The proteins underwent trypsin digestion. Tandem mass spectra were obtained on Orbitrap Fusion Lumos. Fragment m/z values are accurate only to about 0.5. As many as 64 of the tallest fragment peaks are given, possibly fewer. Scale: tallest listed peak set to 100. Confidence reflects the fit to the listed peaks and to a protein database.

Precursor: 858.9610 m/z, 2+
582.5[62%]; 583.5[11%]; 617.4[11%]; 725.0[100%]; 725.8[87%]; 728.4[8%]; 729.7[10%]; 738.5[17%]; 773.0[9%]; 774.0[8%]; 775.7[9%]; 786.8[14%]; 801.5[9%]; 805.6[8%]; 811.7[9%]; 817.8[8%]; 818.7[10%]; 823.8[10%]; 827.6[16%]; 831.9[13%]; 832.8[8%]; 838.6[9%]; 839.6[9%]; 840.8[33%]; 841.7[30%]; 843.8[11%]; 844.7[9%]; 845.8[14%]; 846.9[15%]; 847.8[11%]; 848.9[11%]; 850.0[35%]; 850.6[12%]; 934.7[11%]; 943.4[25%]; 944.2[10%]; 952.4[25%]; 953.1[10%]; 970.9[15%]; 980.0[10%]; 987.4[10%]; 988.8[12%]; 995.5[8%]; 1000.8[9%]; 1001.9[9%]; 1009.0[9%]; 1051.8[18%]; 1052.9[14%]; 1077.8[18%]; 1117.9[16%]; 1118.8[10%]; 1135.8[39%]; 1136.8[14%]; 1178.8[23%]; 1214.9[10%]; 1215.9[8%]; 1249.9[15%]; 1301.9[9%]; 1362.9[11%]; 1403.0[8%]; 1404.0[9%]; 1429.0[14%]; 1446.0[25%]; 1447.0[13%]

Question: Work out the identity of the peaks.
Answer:
582.5  y5
1135.8  b11
850.0  p-H2O++
1446.0  b14
1178.8  y11
1077.8  y10
1117.9  b11-H2O
1249.9  y12
1136.8  b11 M+1
1447.0  b14 M+1
988.8  b10
583.5  y5 M+1
1362.9  y13
729.7  y6
1214.9  b12-H2O

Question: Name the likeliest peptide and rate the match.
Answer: QLILATGM(+15.99)SGFPNVPR
Confidence: high

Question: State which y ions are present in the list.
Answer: y5, y6, y10, y11, y12 and y13.

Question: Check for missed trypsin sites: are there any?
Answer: The peptide contains none.

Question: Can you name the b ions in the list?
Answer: b10, b11 and b14.